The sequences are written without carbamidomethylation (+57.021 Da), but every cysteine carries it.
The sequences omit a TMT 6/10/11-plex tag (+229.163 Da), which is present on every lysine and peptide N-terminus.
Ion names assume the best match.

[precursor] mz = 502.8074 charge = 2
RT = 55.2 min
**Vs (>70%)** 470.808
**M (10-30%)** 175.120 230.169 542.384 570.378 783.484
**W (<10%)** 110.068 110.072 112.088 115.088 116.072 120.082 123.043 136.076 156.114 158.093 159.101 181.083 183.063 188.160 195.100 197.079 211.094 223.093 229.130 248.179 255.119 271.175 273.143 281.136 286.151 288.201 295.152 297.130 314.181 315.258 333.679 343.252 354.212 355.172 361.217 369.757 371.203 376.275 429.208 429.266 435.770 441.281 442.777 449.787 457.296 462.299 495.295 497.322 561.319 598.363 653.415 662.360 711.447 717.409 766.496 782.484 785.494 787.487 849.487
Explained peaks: 158.093 [y1-NH3], 175.120 [y1], 230.169 [cleaved tag], 271.175 [y2-NH3], 288.201 [y2], 315.258 [a1], 343.252 [b1], 457.296 [b3], 470.808 [prec-CH4SO²⁺], 542.384 [a4], 570.378 [b4], 598.363 [y6-CH4SO], 653.415 [b5-CH4SO], 662.360 [y6], 717.409 [b5], 766.496 [b6-CH4SO]
First choice: LGGIM[+15.9949]LR
Posterior probability: 0.98
Modified residues: oxidation on M5; Calculated monoisotopic mass: 1003.6051 Da; Explained intensity: 62%; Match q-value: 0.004; Taxon: Mus musculus; Observed mass: 1003.600 Da

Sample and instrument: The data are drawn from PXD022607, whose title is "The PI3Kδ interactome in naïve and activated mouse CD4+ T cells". Species: Mus musculus. Recorded for this sample: material: CD4+ T cell blasts; extract: streptavidin affinity purification; mixed: p110δ-AviTag vs control pull-down, unstimulated vs TCR-stimulated. The digest was prepared with trypsin. Spectra were recorded on Q Exactive Plus using HCD fragmentation.